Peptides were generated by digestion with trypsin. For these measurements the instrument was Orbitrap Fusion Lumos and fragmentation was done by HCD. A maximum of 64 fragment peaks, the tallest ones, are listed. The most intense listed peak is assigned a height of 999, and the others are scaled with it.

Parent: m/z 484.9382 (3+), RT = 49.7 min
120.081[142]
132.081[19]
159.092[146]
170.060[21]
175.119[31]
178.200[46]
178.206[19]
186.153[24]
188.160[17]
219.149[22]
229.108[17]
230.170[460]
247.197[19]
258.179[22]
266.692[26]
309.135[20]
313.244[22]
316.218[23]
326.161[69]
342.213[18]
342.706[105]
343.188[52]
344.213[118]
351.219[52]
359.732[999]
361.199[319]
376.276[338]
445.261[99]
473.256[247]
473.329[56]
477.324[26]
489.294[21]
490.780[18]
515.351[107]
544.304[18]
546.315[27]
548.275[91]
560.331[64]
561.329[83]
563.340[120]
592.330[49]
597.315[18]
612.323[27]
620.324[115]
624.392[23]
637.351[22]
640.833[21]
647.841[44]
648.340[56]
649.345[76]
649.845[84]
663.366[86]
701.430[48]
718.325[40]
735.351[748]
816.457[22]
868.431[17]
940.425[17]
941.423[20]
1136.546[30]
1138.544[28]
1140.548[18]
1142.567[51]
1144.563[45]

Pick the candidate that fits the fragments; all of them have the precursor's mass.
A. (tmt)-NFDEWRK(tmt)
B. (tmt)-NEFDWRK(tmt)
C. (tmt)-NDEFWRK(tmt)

(tmt)-NEFDWRK(tmt), candidate B.

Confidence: 99%
Peak annotations: 376.276 (y1), 266.692 (y2^2+), 359.732 (y3^2+), 490.780 (y5^2+), 344.213 (b1), 473.256 (b2), 620.324 (b3), 735.351 (b4), 515.351 (y2-17), 258.179 (y2-17^2+), 701.430 (y3-17), 351.219 (y3-17^2+), 816.457 (y4-17), 718.325 (b4-17), 316.218 (a1), 445.261 (a2), 592.330 (a3), 343.188 (internal WR), 120.081 (immonium F), 159.092 (immonium W), 230.170 (intact tag)